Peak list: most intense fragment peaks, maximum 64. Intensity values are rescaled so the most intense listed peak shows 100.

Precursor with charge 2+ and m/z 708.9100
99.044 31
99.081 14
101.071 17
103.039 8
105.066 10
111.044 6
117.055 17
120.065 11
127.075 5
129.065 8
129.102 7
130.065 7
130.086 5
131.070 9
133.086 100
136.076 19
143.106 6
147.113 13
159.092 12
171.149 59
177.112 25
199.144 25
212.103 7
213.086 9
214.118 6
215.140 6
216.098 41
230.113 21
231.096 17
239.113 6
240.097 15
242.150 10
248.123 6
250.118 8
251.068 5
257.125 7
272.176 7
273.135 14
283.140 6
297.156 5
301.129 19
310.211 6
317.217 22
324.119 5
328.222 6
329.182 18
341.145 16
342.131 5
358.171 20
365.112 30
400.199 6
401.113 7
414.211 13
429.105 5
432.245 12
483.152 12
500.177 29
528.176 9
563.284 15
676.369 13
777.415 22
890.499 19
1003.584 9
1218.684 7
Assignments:
  147.11 y1 +K
  317.22 y3 +GL
  432.25 y4 +D
  563.28 y5 +M
  676.37 y6 +L
  777.42 y7 +T
  890.50 y8 +L
  1003.58 y9 +L
  1218.68 y11 +SQ
  199.14 b2 +VV
  129.10 y1-H2O
  130.09 y1-NH3
  171.15 a2
  310.21 internal LLT-H2O
  328.22 internal LLT
  329.18 internal SQL
  101.07 immonium Q
Top hit: VVSQLLTLMDGLK
Conf.: 50%
Not ruled out: VVSQLLTLMDGIK (50%)
These differ only by I and L, which have the same mass.
Precursor neutral mass: 1415.805 Da

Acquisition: Sample from Plasmodium falciparum 3D7. Interaction partners of the Plasmodium falciparum RING-box protein Rbx1 were identified by Myc-Trap immunoprecipitation from parasites episomally expressing myc-tagged PfRbx1. Wild type D10 parasites processed the same way served as the control, with three experiments each. The sample: genotype: episomal PfRbx1-myc expression; treatment: Myc-Trap immunoprecipitation; extract: anti-Myc immunoprecipitate eluate. Digestion: trypsin. Measured on Q Exactive HF (HCD).